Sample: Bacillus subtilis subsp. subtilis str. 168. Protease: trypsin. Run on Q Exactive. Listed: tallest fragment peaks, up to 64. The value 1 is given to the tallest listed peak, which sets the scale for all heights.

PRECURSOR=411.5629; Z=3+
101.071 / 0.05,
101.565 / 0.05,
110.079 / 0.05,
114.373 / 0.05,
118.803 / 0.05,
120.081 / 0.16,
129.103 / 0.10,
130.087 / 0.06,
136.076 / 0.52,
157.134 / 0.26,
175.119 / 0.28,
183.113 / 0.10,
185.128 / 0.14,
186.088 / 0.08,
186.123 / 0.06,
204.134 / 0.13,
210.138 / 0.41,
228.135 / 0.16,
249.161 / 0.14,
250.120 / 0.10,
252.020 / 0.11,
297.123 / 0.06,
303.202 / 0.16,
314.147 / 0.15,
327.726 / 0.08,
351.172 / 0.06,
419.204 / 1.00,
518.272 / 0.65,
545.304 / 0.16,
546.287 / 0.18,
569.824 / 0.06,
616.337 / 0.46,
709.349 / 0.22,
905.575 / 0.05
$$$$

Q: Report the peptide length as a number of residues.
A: The peptide has 11 residues.

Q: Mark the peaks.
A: b3 419.204; b4 518.272; y6 616.337; y3 303.202; y5 545.304; F immonium 120.081; int. QV 228.135; int. ANQ 314.147; y2 204.134; y1-H2O 129.103; int. AN 186.088; y1-NH3 130.087; y2-H2O 186.123; Q immonium 101.071

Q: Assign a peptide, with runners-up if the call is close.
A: RFDVVANQVGK
Certainty: confident, 99%

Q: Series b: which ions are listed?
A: b3 and b4.

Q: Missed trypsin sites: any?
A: 1 left uncut: after R1.

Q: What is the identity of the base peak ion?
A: You are looking at b3 at m/z 419.204, which corresponds to the first 3 residues (RFD), charge 1+.